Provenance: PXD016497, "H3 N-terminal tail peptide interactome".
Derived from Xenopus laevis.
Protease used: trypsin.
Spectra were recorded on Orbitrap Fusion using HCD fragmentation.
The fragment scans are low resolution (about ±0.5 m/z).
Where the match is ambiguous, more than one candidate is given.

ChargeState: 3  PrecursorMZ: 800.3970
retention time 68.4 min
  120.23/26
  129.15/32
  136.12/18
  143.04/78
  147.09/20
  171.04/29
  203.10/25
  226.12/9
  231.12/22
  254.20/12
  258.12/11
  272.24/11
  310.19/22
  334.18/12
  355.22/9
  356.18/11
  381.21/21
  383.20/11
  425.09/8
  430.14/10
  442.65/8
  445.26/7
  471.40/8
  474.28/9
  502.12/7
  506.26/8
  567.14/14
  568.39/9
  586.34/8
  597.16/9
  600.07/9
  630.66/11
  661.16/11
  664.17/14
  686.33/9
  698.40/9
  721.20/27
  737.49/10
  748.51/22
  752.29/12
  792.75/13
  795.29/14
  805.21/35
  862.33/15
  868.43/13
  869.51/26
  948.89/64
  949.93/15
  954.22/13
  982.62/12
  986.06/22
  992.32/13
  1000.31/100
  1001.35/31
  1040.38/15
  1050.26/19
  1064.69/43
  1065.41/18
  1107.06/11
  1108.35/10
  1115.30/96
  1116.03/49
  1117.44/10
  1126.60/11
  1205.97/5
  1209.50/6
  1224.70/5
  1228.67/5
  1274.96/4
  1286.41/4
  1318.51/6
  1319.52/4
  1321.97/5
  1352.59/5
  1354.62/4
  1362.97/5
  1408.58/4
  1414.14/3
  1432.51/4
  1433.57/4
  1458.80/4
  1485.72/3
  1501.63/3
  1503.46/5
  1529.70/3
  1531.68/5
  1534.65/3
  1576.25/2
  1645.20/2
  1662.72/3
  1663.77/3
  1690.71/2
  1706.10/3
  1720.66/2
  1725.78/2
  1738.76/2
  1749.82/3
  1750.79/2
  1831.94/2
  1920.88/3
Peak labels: 147.09 [y1], 310.19 [y2], 381.21 [y3], 567.14 [y5], 597.16 [y10^2], 1408.58 [y12], 748.51 [y13^2], 805.21 [y14^2], 869.51 [y15^2], 948.89 [y17^2], 1000.31 [y18^2], 1064.69 [y19^2], 1115.30 [y20^2], 171.04 [b2], 272.24 [b3], 129.15 [y1-18], 254.20 [b3-18], 383.20 [b4-18], 1318.51 [b13-18], 143.04 [a2], 661.16 [y11^2 or y18-18^3], 136.12 [Imm-Y], 1319.52 [b13-18 13C]
Sequences that fit: {"AVTECGTELSSEERNLLSVAYK": "99%"}
Modified residues: none
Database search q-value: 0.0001
Organism: Xenopus laevis
Residues the ladder does not order: A1-V2, G6-T7, S11-E12, E13-L17, S18-V19